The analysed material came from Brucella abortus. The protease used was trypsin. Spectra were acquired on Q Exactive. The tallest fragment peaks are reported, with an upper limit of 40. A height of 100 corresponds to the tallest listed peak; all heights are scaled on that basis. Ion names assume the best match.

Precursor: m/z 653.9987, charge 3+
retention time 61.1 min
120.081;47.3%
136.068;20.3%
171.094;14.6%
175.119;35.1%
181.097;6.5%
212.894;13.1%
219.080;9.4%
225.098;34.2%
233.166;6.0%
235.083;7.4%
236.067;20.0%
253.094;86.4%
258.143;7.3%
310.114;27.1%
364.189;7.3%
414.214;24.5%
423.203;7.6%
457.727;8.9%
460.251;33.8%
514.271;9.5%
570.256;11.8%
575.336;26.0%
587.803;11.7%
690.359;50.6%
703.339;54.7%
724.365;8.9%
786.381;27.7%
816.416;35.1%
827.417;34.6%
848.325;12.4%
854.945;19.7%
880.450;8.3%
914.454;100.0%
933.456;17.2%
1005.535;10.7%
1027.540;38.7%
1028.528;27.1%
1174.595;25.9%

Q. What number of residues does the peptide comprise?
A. 17 amino acid residues.

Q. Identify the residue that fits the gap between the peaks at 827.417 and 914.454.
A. The step is 87.037; serine (S) has residue mass 87.032 and matches it.

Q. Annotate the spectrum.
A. y1 (175.119), y5 (575.336), y6 (690.359), y7 (827.417), y7^2+ (414.214), y8 (914.454), y8^2+ (457.727), y9 (1027.540), y9^2+ (514.271), y10 (1174.595), y10^2+ (587.803), b2 (253.094), b3 (310.114), b4 (423.203), b7 (786.381), b8 (933.456), b2-18 (235.083), b9-18 (1028.528), a2 (225.098), int. GLS (258.143), int. LSY (364.189), imm F (120.081)

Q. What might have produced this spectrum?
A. DHGLSYLFISHDMAVVR
Assignment confidence: almost certain, 99%

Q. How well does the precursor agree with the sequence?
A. The expected m/z is 653.9964, making the error +3.6 ppm.